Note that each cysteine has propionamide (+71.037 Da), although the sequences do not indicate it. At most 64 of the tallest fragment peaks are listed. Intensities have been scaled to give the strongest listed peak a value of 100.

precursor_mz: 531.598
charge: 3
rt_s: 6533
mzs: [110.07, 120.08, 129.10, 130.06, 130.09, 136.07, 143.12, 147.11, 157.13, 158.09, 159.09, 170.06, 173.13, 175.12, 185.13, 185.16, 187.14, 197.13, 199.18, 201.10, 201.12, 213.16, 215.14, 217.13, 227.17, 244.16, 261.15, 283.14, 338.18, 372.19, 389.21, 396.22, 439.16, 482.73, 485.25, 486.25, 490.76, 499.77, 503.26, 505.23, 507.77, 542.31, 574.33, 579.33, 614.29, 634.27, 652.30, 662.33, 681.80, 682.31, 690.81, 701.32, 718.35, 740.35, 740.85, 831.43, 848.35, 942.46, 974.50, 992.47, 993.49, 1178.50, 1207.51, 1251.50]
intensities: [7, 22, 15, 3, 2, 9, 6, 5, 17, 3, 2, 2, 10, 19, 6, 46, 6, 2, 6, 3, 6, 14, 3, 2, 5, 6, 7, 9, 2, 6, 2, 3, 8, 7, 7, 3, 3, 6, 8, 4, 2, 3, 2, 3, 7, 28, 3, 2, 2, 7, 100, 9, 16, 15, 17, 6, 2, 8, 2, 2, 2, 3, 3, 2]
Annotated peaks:
ion	m/z
Imm-F	120.08
Imm-Y	136.07
y1-NH3	158.09
y1	175.12
a2	185.16
b2	213.16
y2	338.18
int(IGMD(+21.98))	439.16
y3	485.25
y4	614.29
y11²⁺	634.27
y12-H2O²⁺	681.80
y12²⁺	690.81
y5	701.32
y13²⁺	740.35
y13²⁺ isotope	740.85
y8	942.46
What it could be:
1) IVIGMDVAASEFYR + a sodium ion in place of a proton (+21.982 Da) (site open), probability 90%
Source protein: Gamma-enolase (ENO2, P09104)
Position in protein: 240-253
Organism: Homo sapiens
Precursor neutral mass: 1591.772 Da

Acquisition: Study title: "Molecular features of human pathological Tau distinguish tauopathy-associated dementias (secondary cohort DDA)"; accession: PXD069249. Taxonomy: Homo sapiens. Pathological Tau was isolated from post-mortem brain tissue of people with different tauopathies to find disease-specific molecular features. This subset compares progressive supranuclear palsy, corticobasal degeneration and Pick's disease in one brain region (Brodmann area 39). The digestion used trypsin. The instrument in this experiment was Q Exactive HF; ions were fragmented by HCD.